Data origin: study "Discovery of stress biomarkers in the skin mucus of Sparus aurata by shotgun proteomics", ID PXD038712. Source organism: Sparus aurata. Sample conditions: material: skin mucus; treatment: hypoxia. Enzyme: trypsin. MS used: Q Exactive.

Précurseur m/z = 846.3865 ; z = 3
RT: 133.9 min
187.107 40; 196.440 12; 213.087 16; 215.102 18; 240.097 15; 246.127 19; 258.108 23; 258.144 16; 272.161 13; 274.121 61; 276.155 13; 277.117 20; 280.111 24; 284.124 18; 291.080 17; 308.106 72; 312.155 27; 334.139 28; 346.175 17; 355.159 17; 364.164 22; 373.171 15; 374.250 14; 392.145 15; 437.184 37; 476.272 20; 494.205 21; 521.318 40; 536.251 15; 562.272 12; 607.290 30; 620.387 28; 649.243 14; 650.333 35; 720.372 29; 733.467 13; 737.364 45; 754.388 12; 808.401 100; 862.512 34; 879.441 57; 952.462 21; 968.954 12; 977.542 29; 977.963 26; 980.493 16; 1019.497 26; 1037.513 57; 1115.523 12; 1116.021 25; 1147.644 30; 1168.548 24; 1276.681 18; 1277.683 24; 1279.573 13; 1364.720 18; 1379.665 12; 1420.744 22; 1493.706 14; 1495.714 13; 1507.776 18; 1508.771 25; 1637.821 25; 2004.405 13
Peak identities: 374.25 is y3, 521.32 is y4, 620.39 is y5, 733.47 is y6, 862.51 is y7, 977.54 is y8, 1147.64 is y10, 1276.68 is y11, 1420.74 is y13, 1507.78 is y14, 754.39 is y14(2+), 1115.52 is y20(2+), 308.11 is b2, 968.95 is y18-NH3(2+), 280.11 is a2, 334.14 is internal FEG, 1116.02 is y20(2+) 13C, 1277.68 is y11 13C, 1508.77 is y14 13C
Top hit: FC[+57.0215]FEGMEESGSEGLDELVFARK (99%)
Modifications: carbamidomethylation on C2; Calculated monoisotopic mass: 2536.1250 Da; Mass error: +5.0 ppm; Cleavages seen: 11 of 21; Protein: Cytosolic non-specific dipeptidase (CNDP2, A0A671W6L7); Protein positions: 160-181; Species: Sparus aurata; Stretches of unproven order: F1-C2, F3-E8, G10-S11, G13-L14, A20-K22
Further peaks fit a co-eluting peptide: LC[+57.0215]YVALDFEQEMGTAASSSSLEK [z=3] - 274.12 is b2, 276.16 is y2, 437.18 is b3, 476.27 is y4, 536.25 is b4, 607.29 is b5, 650.33 is y6, 720.37 is b6, 737.36 is y7, 808.40 is y8, 879.44 is y9, 980.49 is y10, 1037.51 is y11, 1168.55 is y12